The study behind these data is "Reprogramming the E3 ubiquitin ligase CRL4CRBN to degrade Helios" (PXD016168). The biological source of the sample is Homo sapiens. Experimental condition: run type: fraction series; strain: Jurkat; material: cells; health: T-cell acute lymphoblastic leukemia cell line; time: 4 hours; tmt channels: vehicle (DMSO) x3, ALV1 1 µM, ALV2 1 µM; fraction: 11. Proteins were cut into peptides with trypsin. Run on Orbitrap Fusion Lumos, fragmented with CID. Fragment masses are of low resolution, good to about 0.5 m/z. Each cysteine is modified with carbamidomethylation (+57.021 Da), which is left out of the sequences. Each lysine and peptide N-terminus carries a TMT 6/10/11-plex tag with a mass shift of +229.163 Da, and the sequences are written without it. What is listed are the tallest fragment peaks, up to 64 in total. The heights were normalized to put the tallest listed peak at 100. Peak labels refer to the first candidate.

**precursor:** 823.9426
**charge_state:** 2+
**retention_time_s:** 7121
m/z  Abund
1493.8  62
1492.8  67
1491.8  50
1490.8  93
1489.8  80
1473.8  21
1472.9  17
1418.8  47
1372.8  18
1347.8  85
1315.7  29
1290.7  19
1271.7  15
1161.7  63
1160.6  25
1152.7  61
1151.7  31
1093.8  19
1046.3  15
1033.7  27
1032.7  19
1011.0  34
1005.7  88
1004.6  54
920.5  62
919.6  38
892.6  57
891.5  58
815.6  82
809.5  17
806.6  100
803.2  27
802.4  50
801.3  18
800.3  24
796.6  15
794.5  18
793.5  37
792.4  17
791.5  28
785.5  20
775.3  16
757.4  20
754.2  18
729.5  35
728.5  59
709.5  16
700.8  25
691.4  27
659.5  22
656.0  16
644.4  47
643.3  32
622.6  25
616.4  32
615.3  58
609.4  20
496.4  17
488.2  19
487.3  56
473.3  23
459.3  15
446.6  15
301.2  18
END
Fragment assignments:
| m/z | ion |
|---|---|
| 496.4 | y4 |
| 643.3 | y5 +F |
| 919.6 | y7 +YI |
| 1032.7 | y8 +I |
| 1160.6 | y9 +Q |
| 301.2 | b1 +A |
| 487.3 | b3 +GE |
| 615.3 | b4 +Q |
| 728.5 | b5 +I |
| 891.5 | b6 +Y |
| 1004.6 | b7 +I |
| 1151.7 | b8 +F |
| 1472.9 | b11 +YGT |
| 1271.7 | y10-H2O |
| 459.3 | a3 |
| 488.2 | b3 isotope |
| 729.5 | b5 isotope |
Peptide: AGEQIYIFYGTR (confidence 0.99)
Calculated mass: 1645.8667 Da | Bond coverage: 8 of 11 | Protein: Actin-histidine N-methyltransferase (SETD3, Q86TU7) | Location: 305-316 | Species: Homo sapiens | Residues whose order the peaks leave open: G2-E3, Y9-T11